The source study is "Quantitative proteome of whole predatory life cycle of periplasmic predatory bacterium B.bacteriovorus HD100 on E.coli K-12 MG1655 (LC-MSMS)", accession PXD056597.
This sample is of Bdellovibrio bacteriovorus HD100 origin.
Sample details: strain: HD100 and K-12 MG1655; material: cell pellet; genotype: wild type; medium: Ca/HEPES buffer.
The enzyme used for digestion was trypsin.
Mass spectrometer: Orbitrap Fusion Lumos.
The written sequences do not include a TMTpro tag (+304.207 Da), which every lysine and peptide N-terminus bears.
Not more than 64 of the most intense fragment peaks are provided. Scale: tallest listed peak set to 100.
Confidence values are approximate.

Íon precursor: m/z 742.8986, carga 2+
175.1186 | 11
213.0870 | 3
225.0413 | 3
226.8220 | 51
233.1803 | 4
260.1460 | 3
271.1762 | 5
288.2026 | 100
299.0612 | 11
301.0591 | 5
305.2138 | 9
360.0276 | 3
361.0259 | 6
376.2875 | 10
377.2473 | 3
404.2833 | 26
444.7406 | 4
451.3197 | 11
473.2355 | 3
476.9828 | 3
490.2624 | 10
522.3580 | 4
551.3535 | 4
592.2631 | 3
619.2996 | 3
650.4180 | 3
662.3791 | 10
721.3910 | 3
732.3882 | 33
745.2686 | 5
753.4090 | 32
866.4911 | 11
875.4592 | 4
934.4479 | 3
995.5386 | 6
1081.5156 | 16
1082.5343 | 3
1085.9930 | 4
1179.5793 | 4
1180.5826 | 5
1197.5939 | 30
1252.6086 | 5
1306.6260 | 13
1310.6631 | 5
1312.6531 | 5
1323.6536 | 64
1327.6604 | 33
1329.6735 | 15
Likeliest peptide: VFSDIESDLR
Posterior probability: 99%
Precursor error: -1.1 ppm; Intensity explained: 53%; Cleavages seen: 7 of 9; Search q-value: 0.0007; Protein's organism: Bdellovibrio bacteriovorus; Measured neutral mass: 1483.783 Da; Order taken from the database: S3-D4, S7-D8
Annotation:
175.1186 | 11 y1
213.0870 | 3 ?
225.0413 | 3 ?
226.8220 | 51 ?
233.1803 | 4 ?
260.1460 | 3 ?
271.1762 | 5 y2-NH3
288.2026 | 100 y2
299.0612 | 11 ?
301.0591 | 5 ?
305.2138 | 9 cleaved tag
360.0276 | 3 ?
361.0259 | 6 ?
376.2875 | 10 a1
377.2473 | 3 ?
404.2833 | 26 b1
444.7406 | 4 ?
451.3197 | 11 ?
473.2355 | 3 y4-NH3
476.9828 | 3 ?
490.2624 | 10 y4
522.3580 | 4 ?
551.3535 | 4 b2
592.2631 | 3 ?
619.2996 | 3 y5
650.4180 | 3 ?
662.3791 | 10 ?
721.3910 | 3 ?
732.3882 | 33 y6
745.2686 | 5 ?
753.4090 | 32 b4
866.4911 | 11 b5
875.4592 | 4 ?
934.4479 | 3 y8
995.5386 | 6 b6
1081.5156 | 16 y9
1082.5343 | 3 ?
1085.9930 | 4 ?
1179.5793 | 4 b8-H2O
1180.5826 | 5 b8-H2O M+1
1197.5939 | 30 b8
1252.6086 | 5 ?
1306.6260 | 13 ?
1310.6631 | 5 ?
1312.6531 | 5 ?
1323.6536 | 64 ?
1327.6604 | 33 ?
1329.6735 | 15 ?